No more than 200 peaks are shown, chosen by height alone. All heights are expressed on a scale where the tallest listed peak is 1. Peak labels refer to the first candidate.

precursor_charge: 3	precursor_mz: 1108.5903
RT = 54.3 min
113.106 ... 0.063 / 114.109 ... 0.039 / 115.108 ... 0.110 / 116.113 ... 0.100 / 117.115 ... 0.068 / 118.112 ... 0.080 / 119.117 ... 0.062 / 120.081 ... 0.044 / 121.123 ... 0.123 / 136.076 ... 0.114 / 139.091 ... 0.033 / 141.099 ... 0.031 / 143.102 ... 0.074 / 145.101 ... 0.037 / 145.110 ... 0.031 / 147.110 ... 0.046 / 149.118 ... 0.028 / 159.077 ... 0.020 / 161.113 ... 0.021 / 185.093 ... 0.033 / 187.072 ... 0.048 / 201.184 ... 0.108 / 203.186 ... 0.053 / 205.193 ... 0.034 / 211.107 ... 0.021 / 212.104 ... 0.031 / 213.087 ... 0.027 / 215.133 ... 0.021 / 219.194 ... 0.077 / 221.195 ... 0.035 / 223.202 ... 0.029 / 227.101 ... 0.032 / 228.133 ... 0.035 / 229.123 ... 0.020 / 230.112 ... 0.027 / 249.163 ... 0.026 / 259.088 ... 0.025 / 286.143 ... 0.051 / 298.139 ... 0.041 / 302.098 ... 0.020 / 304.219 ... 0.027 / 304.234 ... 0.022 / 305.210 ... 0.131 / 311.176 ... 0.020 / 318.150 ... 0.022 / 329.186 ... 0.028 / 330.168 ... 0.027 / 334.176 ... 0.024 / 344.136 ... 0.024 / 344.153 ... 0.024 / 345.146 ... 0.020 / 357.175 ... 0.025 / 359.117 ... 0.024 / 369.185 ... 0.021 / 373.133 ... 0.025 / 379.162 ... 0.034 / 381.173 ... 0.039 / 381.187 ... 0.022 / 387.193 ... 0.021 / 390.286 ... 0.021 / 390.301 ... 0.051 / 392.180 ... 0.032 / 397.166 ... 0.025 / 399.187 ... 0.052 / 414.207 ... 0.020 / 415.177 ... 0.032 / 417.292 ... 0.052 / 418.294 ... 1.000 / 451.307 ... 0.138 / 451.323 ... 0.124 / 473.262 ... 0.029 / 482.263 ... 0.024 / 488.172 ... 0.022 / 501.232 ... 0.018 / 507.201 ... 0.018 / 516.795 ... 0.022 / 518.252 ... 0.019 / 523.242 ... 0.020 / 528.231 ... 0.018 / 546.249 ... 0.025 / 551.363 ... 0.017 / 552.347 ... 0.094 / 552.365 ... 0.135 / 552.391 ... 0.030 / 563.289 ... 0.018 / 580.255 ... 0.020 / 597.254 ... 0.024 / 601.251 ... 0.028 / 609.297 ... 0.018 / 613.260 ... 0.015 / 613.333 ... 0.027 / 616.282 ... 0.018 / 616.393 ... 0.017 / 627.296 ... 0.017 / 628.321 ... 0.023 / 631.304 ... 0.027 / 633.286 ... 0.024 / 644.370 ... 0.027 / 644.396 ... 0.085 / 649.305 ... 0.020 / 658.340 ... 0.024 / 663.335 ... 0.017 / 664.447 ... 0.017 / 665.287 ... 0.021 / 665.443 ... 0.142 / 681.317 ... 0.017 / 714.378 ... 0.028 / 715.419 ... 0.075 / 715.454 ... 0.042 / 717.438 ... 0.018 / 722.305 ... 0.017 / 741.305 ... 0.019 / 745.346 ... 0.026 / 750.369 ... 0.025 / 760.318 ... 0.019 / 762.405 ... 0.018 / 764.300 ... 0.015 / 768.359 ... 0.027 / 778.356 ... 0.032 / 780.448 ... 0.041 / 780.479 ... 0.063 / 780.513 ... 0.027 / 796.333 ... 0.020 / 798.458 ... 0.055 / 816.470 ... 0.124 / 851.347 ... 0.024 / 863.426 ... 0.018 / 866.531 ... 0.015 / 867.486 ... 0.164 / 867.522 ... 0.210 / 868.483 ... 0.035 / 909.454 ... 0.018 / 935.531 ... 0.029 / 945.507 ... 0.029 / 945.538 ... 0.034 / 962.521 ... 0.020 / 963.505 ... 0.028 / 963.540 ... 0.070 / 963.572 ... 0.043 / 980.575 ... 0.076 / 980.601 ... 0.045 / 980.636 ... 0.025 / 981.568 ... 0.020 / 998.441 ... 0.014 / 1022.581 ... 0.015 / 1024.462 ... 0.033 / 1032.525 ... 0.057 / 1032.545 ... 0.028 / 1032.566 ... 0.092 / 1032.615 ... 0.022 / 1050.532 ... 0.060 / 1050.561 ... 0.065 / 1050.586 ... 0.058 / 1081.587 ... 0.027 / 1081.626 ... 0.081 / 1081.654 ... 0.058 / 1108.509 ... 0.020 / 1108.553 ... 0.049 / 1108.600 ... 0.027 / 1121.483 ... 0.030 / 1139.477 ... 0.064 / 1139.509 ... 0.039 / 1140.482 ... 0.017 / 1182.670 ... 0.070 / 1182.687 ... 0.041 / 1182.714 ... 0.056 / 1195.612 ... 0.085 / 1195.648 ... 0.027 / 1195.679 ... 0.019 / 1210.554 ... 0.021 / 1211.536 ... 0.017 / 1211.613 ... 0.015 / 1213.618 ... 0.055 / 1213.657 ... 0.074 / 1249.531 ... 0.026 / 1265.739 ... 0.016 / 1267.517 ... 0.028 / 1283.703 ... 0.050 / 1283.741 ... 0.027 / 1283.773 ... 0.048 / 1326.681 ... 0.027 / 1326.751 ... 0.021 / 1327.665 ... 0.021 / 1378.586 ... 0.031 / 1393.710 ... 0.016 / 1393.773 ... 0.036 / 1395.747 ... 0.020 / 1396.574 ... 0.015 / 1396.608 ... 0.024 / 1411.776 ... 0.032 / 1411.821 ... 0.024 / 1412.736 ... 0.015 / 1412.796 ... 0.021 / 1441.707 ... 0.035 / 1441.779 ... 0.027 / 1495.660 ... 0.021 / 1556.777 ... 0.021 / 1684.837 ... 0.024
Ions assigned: 451.32 -> y1 +K[iTRAQ8plex], 552.37 -> y2 +T, 665.44 -> y3 +L, 780.48 -> y4 +D, 867.52 -> y5 +S, 980.60 -> y6 +I, 1081.65 -> y7 +T, 1182.69 -> y8 +T, 1283.74 -> y9 +T, 1411.78 -> y10 +Q, 418.29 -> b1 +[iTRAQ8plex]-L, 644.40 -> b3 +PE, 715.42 -> b4 +A, 816.47 -> b5 +T, 963.54 -> b6 +F, 1050.59 -> b7 +S, 1213.66 -> b8 +Y, 1326.75 -> b9 +L, 1441.78 -> b10 +D, 1556.78 -> b11 +D, 1684.84 -> b13 +AG, 963.57 -> y6-NH3, 1265.74 -> y9-H2O, 1393.77 -> y10-H2O, 798.46 -> b5-H2O, 945.54 -> b6-H2O, 1032.57 -> b7-H2O, 1195.65 -> b8-H2O, 390.30 -> a1, 616.39 -> a3, 1022.58 -> a7, 159.08 -> internal DA-CO, 187.07 -> internal DA, 212.10 -> internal QT-H2O, 227.10 -> internal PE, 228.13 -> internal VQ, 230.11 -> internal QT, 286.14 -> internal GEV, 298.14 -> internal PEA, 302.10 -> internal DDA, 330.17 -> internal DLT, 392.18 -> internal YLD, 399.19 -> internal PEAT, 633.29 -> internal PEATFS, 136.08 -> immonium Y, 113.11 -> tag reporter, 114.11 -> tag reporter, 115.11 -> tag reporter, 116.11 -> tag reporter, 117.12 -> tag reporter, 118.11 -> tag reporter, 119.12 -> tag reporter
Peptide call: [iTRAQ8plex]-LPEATFSYLDDAGEVQTTTISDLTK[iTRAQ8plex]
ID confidence: 99%
Mods: an iTRAQ 8-plex tag on the N-terminus and an iTRAQ 8-plex tag on K25
Chemical formula: C133[13C]14H235N33[15N]2O51
Precursor mass error: +6.3 ppm
Intensity explained: 45%
Bond coverage: 21 of 24
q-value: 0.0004

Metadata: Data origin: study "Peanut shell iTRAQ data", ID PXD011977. Sample organism: Arachis hypogaea. Sample conditions: run type: fraction series; material: shell; extract: high-pH reversed-phase peptide fraction; itraq channels: mixed treatment conditions. Proteolytic enzyme: trypsin. Instrument for these spectra: TripleTOF 5600.